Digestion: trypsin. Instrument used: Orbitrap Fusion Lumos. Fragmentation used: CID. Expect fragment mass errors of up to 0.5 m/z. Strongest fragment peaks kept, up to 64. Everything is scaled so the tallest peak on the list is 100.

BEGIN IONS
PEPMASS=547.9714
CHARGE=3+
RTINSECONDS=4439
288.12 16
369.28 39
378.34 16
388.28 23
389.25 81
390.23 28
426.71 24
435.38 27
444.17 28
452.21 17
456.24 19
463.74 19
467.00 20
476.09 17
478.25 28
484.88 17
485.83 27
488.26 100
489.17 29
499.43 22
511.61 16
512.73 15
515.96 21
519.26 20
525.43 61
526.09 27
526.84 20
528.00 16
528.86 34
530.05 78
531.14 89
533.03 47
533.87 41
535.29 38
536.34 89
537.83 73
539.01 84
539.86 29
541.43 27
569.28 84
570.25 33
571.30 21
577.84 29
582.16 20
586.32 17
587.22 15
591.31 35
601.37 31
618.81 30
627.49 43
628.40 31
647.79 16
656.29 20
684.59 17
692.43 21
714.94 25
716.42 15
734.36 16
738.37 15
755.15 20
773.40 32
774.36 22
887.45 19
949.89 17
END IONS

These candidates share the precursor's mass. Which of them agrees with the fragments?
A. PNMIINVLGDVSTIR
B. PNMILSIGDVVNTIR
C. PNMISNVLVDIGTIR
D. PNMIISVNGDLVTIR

D, sequence PNMIISVNGDLVTIR. Matches among the b and y ions: 6 for A, 6 for B, 5 for C and 12 for D.

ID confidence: 0.99
Marked peaks: 288.12 [y2], 389.25 [y3], 488.26 [y4], 601.37 [y5], 716.42 [y6], 773.40 [y7], 887.45 [y8], 444.17 [y8^2], 456.24 [b4], 569.28 [b5], 656.29 [b6], 463.74 [b9^2], 577.84 [b11^2], 627.49 [b12^2], 734.36 [b14^2], 369.28 [b7-H2O^2], 378.34 [b7^2 or y7-H2O^2], 435.38 [b8^2 or y8-H2O^2], 390.23 [y3 iso1], 489.17 [y4 iso1], 570.25 [b5 iso1]